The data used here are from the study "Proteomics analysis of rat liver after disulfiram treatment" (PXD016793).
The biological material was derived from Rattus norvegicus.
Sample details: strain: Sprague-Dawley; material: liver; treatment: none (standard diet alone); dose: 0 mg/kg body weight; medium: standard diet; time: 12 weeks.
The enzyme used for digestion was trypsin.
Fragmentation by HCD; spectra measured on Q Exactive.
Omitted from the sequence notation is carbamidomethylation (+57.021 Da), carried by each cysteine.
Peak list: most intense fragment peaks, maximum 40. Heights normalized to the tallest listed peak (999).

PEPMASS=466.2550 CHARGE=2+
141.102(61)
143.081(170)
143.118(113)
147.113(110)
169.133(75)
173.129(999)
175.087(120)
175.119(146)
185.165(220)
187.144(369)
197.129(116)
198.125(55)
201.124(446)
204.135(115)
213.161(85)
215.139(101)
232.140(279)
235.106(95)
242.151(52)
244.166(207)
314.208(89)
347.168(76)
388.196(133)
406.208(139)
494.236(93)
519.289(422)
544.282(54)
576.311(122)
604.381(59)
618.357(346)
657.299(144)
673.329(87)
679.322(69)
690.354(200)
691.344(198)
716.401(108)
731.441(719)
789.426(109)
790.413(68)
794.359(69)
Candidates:
1) AAVNGLW[Oxidation]GK [probable]
Modified residues: oxidation on W7; Chemical formula: C42H66N12O12; Mass error: +3.4 ppm; Backbone bonds with an ion: 7 of 8; Neutral mass: 930.495 Da; Order not shown by the fragments: none
Fragment matches:
143.08 b2
147.11 y1
204.14 y2
242.15 b3
388.20 y3-H2O
406.21 y3
519.29 y4
576.31 y5
673.33 y6-NH3
690.35 y6
789.43 y7